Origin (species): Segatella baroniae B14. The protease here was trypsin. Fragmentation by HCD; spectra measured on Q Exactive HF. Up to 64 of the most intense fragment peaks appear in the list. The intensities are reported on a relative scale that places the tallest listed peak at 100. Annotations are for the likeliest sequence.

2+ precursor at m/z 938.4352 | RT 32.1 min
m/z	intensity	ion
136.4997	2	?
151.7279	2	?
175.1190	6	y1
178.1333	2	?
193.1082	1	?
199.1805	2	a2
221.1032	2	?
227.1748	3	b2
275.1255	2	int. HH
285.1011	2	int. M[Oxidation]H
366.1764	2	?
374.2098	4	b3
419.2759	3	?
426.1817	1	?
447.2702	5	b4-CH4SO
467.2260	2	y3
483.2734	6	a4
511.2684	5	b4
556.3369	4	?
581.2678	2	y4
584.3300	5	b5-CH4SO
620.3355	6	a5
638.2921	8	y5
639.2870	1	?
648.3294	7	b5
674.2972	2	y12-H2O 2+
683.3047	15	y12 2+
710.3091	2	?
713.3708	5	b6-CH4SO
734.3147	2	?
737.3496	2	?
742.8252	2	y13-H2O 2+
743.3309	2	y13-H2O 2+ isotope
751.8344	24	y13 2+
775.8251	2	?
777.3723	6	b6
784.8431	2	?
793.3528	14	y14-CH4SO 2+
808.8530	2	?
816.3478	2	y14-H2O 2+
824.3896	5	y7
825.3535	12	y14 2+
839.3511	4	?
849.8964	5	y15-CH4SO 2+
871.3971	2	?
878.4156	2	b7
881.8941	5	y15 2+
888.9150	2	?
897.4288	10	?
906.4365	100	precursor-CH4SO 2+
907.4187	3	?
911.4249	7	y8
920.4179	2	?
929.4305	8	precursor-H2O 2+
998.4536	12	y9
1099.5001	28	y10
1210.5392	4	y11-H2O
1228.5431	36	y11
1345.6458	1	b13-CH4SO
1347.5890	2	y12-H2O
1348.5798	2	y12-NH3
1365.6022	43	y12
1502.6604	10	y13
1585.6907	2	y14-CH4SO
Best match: ILM[Oxidation]HHETSSSVGNYER - confident
Modified residues: oxidation on M3
Formula: C78H122N24O28S
Explained intensity: 88%
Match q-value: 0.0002
From protein: Alpha-glucosidase (susB, D8DXY7)
Protein positions: 419-434
Protein's organism: Segatella baroniae
Measured neutral mass: 1874.856 Da
Residues whose order the peaks leave open: S10-V11, Y14-E15